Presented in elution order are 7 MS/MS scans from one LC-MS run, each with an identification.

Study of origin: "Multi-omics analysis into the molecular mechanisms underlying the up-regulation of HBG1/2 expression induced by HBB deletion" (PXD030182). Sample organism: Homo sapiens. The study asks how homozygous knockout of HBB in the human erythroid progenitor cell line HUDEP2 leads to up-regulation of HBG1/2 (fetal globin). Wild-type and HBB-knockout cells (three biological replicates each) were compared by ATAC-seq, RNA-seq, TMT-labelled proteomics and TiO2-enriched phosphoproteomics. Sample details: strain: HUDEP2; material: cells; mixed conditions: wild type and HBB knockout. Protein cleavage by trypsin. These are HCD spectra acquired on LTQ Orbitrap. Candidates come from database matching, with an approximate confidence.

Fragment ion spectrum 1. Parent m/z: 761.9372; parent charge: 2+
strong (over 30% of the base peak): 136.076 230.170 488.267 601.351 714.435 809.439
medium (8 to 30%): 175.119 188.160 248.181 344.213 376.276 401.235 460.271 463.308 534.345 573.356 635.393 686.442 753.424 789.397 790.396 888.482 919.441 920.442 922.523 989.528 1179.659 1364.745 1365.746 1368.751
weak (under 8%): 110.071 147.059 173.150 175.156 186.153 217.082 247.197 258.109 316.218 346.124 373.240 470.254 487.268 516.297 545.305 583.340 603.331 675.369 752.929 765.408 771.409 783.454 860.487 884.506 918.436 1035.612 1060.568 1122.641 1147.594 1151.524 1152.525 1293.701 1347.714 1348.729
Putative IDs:
  [+229.1629]-NGSLIC[+71.0371]TASK[+229.1629] | 0.90
Organism: Homo sapiens
Neutral mass: 1521.860 Da
Interpreted peaks: 376.28 -> y1 +K[+229.1629] | 463.31 -> y2 +S | 534.35 -> y3 +A | 635.39 -> y4 +T | 809.44 -> y5 +C[+71.0371] | 922.52 -> y6 +I | 1035.61 -> y7 +L | 1122.64 -> y8 +S | 1179.66 -> y9 +G | 344.21 -> b1 +[+229.1629]-N | 401.24 -> b2 +G | 488.27 -> b3 +S | 601.35 -> b4 +L | 714.44 -> b5 +I | 888.48 -> b6 +C[+71.0371] | 989.53 -> b7 +T | 1060.57 -> b8 +A | 1147.59 -> b9 +S | 470.25 -> b3-H2O | 583.34 -> b4-H2O | 316.22 -> a1 | 373.24 -> a2 | 460.27 -> a3 | 573.36 -> a4 | 686.44 -> a5 | 860.49 -> a6 | 752.93 -> precursor-H2O 2+ | 753.42 -> precursor-NH3 2+ | 230.17 -> intact tag
Probable co-eluting peptide: [+229.1629]-SQASADEYSYVA (2+), giving 516.30 -> b3 | 603.33 -> b4 | 789.40 -> b6 | 918.44 -> b7

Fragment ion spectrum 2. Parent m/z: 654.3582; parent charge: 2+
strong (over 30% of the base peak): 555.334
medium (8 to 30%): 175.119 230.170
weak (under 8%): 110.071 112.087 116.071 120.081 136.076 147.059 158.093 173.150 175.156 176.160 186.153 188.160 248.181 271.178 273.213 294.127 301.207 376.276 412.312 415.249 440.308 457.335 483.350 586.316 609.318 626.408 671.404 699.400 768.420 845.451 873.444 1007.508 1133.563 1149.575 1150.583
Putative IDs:
  [+229.1629]-ANNGIC[+71.0371]FLR | 0.90
Organism: Homo sapiens
Neutral mass: 1306.702 Da
Interpreted peaks: 175.12 -> y1 +R | 609.32 -> y4 +C[+71.0371]FL | 1007.51 -> y8 | 301.21 -> b1 +[+229.1629]-A | 415.25 -> b2 +N | 586.32 -> b4 +NG | 699.40 -> b5 +I | 873.44 -> b6 +C[+71.0371] | 158.09 -> y1-NH3 | 271.18 -> y2-NH3 | 273.21 -> a1 | 671.40 -> a5 | 845.45 -> a6 | 112.09 -> Imm-R-NH3 | 120.08 -> Imm-F | 230.17 -> intact tag

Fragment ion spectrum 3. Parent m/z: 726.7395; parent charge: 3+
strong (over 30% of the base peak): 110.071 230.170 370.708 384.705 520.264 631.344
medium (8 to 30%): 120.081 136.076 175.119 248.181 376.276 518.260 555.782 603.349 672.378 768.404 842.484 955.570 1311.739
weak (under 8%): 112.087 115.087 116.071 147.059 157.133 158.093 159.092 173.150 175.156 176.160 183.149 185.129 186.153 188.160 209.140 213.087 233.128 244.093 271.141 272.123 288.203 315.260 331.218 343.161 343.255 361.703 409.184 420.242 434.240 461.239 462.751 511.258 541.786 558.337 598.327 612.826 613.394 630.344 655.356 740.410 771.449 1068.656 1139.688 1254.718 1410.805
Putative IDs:
  [+229.1629]-C[+71.0371]GGLHVGDAILAVNGVNLR | 0.90
Organism: Homo sapiens
Neutral mass: 2177.197 Da
Interpreted peaks: 175.12 -> y1 +R | 288.20 -> y2 +L | 558.34 -> y5 +GVN | 672.38 -> y6 +N | 771.45 -> y7 +V | 842.48 -> y8 +A | 955.57 -> y9 +L | 1068.66 -> y10 +I | 1139.69 -> y11 +A | 1254.72 -> y12 +D | 1311.74 -> y13 +G | 1410.81 -> y14 +V | 461.24 -> b2 +[+229.1629]-C[+71.0371]G | 518.26 -> b3 +G | 631.34 -> b4 +L | 768.40 -> b5 +H | 384.71 -> b5 2+ | 434.24 -> b6 2+ +V | 462.75 -> b7 2+ +G | 520.26 -> b8 2+ +D | 555.78 -> b9 2+ +A | 158.09 -> y1-NH3 | 655.36 -> y6-NH3 | 511.26 -> b8-H2O 2+ | 603.35 -> a4 | 740.41 -> a5 | 157.13 -> internal AI-CO | 185.13 -> internal AI | 244.09 -> internal GDA | 271.14 -> internal VNG | 272.12 -> internal VGD | 343.16 -> internal VGDA | 409.18 -> internal HVGD | 110.07 -> Imm-H | 112.09 -> Imm-R-NH3 | 230.17 -> intact tag

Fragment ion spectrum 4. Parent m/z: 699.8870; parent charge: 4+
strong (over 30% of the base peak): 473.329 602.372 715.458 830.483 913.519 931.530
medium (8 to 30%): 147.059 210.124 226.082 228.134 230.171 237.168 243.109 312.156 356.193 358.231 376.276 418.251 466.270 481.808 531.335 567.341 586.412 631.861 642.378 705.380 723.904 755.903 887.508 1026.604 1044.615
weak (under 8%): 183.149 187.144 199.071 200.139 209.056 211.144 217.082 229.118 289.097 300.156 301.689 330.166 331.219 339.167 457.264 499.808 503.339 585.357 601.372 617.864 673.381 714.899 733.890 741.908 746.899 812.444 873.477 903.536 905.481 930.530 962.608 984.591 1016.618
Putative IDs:
  [+229.1629]-K[+229.1629]FLDGNEM[+15.9949]TLADC[+71.0371]NLLPK[+229.1629] | 0.90
Organism: Homo sapiens
Neutral mass: 2795.519 Da
Interpreted peaks: 376.28 -> y1 +K[+229.1629] | 473.33 -> y2 +P | 237.17 -> y2 2+ | 586.41 -> y3 +L | 962.61 -> b4 | 481.81 -> b4 2+ | 567.34 -> b6 2+ +GN | 631.86 -> b7 2+ +E | 705.38 -> b8 2+ +M[+15.9949] | 755.90 -> b9 2+ +T | 812.44 -> b10 2+ +L | 905.48 -> b12 2+ +AD | 746.90 -> b9-H2O 2+ | 300.16 -> internal LAD | 230.17 -> intact tag

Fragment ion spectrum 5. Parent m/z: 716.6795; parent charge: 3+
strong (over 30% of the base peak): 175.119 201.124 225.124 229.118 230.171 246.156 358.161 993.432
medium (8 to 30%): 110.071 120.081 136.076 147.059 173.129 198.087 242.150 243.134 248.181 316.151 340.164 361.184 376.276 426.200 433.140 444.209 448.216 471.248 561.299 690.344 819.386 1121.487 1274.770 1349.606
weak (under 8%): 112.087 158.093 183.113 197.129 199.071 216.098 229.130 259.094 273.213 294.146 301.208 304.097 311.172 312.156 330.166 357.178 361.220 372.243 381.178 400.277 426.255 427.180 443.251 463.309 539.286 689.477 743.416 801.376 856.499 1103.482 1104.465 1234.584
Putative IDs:
  [+42.0106]-SLDIQSLDIQC[+71.0371]EELSDAR | 0.90
Organism: Homo sapiens
Neutral mass: 2147.017 Da
Interpreted peaks: 175.12 -> y1 +R | 246.16 -> y2 +A | 361.18 -> y3 +D | 448.22 -> y4 +S | 561.30 -> y5 +L | 690.34 -> y6 +E | 819.39 -> y7 +E | 993.43 -> y8 +C[+71.0371] | 1121.49 -> y9 +Q | 1234.58 -> y10 +I | 1349.61 -> y11 +D | 243.13 -> b2 +[+42.0106]-SL | 358.16 -> b3 +D | 471.25 -> b4 +I | 158.09 -> y1-NH3 | 229.13 -> y2-NH3 | 216.10 -> y4-NH3 2+ | 801.38 -> y7-H2O | 1103.48 -> y9-H2O | 1104.47 -> y9-NH3 | 225.12 -> b2-H2O | 330.17 -> a3 | 443.25 -> a4 | 173.13 -> internal SL-CO | 183.11 -> internal SL-H2O | 201.12 -> internal SL | 229.12 -> internal LD | 242.15 -> internal IQ | 259.09 -> internal EE | 304.10 -> internal C[+71.0371]E | 316.15 -> internal SLD | 357.18 -> internal DIQ | 433.14 -> internal C[+71.0371]EE | 444.21 -> internal DIQS | 112.09 -> Imm-R-NH3

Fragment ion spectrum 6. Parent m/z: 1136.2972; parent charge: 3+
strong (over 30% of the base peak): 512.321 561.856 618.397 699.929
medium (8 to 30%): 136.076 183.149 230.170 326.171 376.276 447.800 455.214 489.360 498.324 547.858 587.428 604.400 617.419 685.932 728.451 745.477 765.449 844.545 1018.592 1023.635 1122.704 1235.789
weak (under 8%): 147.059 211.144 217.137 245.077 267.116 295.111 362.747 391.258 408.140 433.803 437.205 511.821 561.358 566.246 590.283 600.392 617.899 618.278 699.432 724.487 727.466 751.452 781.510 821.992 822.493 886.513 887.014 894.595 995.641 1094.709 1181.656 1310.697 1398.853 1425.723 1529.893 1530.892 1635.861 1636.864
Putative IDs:
  [+229.1629]-K[+229.1629]HGLEVIYMIEPIDEYC[+71.0371]VQQLK[+229.1629] | 0.90
Organism: Homo sapiens
Neutral mass: 3405.870 Da
Interpreted peaks: 376.28 -> y1 +K[+229.1629] | 489.36 -> y2 +L | 617.42 -> y3 +Q | 745.48 -> y4 +Q | 844.55 -> y5 +V | 1018.59 -> y6 +C[+71.0371] | 1181.66 -> y7 +Y | 1310.70 -> y8 +E | 1425.72 -> y9 +D | 1635.86 -> y11 +PI | 587.43 -> b1 +[+229.1629]-K[+229.1629] | 724.49 -> b2 +H | 362.75 -> b2 2+ | 781.51 -> b3 +G | 391.26 -> b3 2+ | 894.60 -> b4 +L | 447.80 -> b4 2+ | 1023.64 -> b5 +E | 512.32 -> b5 2+ | 1122.70 -> b6 +V | 561.86 -> b6 2+ | 1235.79 -> b7 +I | 618.40 -> b7 2+ | 1398.85 -> b8 +Y | 699.93 -> b8 2+ | 1529.89 -> b9 +M | 765.45 -> b9 2+ | 821.99 -> b10 2+ +I | 886.51 -> b11 2+ +E | 600.39 -> y3-NH3 | 727.47 -> y4-H2O | 728.45 -> y4-NH3 | 995.64 -> a5 | 1094.71 -> a6 | 183.15 -> internal PI-CO | 211.14 -> internal PI | 245.08 -> internal DE | 267.12 -> internal YM-CO | 295.11 -> internal YM | 326.17 -> internal PID | 408.14 -> internal DEY | 455.21 -> internal EPID | 618.28 -> internal PIDEY | 136.08 -> Imm-Y | 230.17 -> intact tag | 822.49 -> b10 2+ M+1 | 887.01 -> b11 2+ M+1 | 1530.89 -> b9 M+1 | 1636.86 -> y11 M+1

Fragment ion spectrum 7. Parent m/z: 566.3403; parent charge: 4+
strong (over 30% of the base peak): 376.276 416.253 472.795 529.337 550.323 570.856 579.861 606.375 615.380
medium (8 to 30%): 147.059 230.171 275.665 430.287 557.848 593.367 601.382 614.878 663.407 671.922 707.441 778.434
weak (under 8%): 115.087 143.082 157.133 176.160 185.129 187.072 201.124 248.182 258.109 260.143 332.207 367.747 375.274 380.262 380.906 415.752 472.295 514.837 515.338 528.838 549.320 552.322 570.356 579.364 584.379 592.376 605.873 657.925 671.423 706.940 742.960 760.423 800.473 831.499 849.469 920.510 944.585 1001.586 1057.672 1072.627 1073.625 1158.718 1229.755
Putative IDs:
  [+229.1629]-EK[+229.1629]DILTAIAADLC[+71.0371]K[+229.1629] | 0.90
Organism: Homo sapiens
Neutral mass: 2261.332 Da
Interpreted peaks: 376.28 -> y1 +K[+229.1629] | 550.32 -> y2 +C[+71.0371] | 275.67 -> y2 2+ | 663.41 -> y3 +L | 332.21 -> y3 2+ | 778.43 -> y4 +D | 849.47 -> y5 +A | 920.51 -> y6 +A | 831.50 -> b3 +[+229.1629]-EK[+229.1629]D | 416.25 -> b3 2+ | 944.59 -> b4 +I | 472.80 -> b4 2+ | 1057.67 -> b5 +L | 529.34 -> b5 2+ | 1158.72 -> b6 +T | 579.86 -> b6 2+ | 1229.76 -> b7 +A | 615.38 -> b7 2+ | 671.92 -> b8 2+ +I | 707.44 -> b9 2+ +A | 742.96 -> b10 2+ +A | 800.47 -> b11 2+ +D | 760.42 -> y4-H2O | 570.86 -> b6-H2O 2+ | 606.38 -> b7-H2O 2+ | 115.09 -> internal AA-CO | 143.08 -> internal AA | 157.13 -> internal AI-CO | 185.13 -> internal AI | 187.07 -> internal AD | 258.11 -> internal AAD | 230.17 -> intact tag